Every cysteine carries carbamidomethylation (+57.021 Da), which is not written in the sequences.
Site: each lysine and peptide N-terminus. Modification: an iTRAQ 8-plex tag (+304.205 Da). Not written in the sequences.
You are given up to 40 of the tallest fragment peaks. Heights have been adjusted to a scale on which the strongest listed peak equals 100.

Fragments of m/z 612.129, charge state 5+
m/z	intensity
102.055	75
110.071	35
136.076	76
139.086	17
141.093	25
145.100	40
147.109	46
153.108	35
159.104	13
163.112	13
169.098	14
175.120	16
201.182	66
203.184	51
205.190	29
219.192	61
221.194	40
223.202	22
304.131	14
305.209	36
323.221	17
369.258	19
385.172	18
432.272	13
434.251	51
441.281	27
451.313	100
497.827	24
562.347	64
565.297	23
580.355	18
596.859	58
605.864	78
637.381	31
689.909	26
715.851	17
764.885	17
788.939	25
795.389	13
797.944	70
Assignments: 102.06 [imm(E)], 136.08 [imm(Y)], 169.10 [int. PA], 305.21 [cleaved tag], 369.26 [b1²⁺], 385.17 [int. ESPA], 441.28 [b3²⁺], 451.31 [y1], 497.83 [b4²⁺], 562.35 [b5²⁺], 580.36 [y2], 596.86 [b6-H2O²⁺], 605.86 [b6²⁺], 637.38 [y3], 689.91 [b8²⁺], 788.94 [b10-H2O²⁺], 797.94 [b10²⁺]
Top hit: KGSLESPATDVFGYTEEGEK
Probability: 0.99
Formula: C114[13C]21H214N31[15N]3O45
Calculated mass: 3055.6118 Da
Intensity explained: 53%
Neutral mass: 3055.609 Da

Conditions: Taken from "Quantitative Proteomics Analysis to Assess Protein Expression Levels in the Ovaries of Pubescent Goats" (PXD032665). Biological source: Capra hircus. Experimental condition: strain: Anhui white goat; material: ovary; itraq mix: prepubertal and pubertal ovaries. The proteins had been digested by trypsin. What were the spectra measured on? Q Exactive HF.